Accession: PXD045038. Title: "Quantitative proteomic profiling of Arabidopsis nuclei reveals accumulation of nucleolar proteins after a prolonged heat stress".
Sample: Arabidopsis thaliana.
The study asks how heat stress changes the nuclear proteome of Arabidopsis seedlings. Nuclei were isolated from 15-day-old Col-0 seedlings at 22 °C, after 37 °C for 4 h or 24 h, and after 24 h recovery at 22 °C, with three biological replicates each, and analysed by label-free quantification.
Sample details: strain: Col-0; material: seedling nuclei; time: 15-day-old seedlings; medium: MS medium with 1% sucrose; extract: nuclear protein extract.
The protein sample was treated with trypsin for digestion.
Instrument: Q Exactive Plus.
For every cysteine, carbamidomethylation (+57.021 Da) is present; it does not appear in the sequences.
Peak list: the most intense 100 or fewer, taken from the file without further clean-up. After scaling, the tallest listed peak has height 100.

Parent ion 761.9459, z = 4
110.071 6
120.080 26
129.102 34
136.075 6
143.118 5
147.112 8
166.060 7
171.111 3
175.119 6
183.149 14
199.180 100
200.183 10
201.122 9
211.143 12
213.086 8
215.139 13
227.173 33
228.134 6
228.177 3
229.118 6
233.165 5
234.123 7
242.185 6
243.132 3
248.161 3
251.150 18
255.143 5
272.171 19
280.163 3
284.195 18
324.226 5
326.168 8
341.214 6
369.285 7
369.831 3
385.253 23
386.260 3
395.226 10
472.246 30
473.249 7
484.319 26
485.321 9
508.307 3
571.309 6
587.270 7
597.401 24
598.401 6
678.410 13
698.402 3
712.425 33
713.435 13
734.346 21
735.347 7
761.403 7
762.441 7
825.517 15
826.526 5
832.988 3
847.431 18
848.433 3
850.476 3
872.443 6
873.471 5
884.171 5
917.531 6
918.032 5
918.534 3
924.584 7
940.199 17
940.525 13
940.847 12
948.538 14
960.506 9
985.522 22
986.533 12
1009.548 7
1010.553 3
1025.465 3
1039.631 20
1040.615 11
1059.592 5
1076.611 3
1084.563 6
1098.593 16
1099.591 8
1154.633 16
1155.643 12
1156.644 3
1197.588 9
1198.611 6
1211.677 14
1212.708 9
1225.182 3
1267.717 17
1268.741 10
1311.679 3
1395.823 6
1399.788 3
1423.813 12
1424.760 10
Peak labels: 143.118 -> internal-IG-CO, 171.111 -> internal-IG, 175.119 -> y1, 183.149 -> internal-IP-CO, 199.180 -> a2, 200.183 -> a2 M+1, 201.122 -> internal-VT, 211.143 -> internal-IP, 213.086 -> internal-PD, 215.139 -> internal-EI-CO, 227.173 -> b2, 228.177 -> b2 M+1, 229.118 -> internal-DL, 242.185 -> internal-LK, 243.132 -> internal-EI, 255.143 -> y2-NH3, 272.171 -> y2, 284.195 -> b3, 326.168 -> internal-IPD, 385.253 -> y3, 386.260 -> y3 M+1, 484.319 -> y4, 485.321 -> y4 M+1, 597.401 -> b6, 598.401 -> b6 M+1, 698.402 -> y12^2, 712.425 -> y6, 825.517 -> y7, 826.526 -> y7 M+1, 850.476 -> y22^3, 917.531 -> y16^2, 918.032 -> y16^2 M+1, 918.534 -> y16^2 M+2, 924.584 -> y8, 940.199 -> y25^3, 940.525 -> y25^3 M+1, 1039.631 -> y9, 1098.593 -> b10, 1099.591 -> b10 M+1, 1154.633 -> y10, 1155.643 -> y10 M+1, 1156.644 -> y10 M+2, 1211.677 -> b11, 1267.717 -> y11, 1395.823 -> y12
Peptide: LIGLVTSREEIPDLLKLDDVIDLVIPR (very high)
Elemental formula: C138H238N34O42; Calculated monoisotopic mass: 3043.7533 Da; Matched intensity: 55%; Cleavages seen: 17 of 26; Observed mass: 3043.754 Da; Order not fixed by the main ion series: L4-V5, S7-E10, P12-L15, D22-L23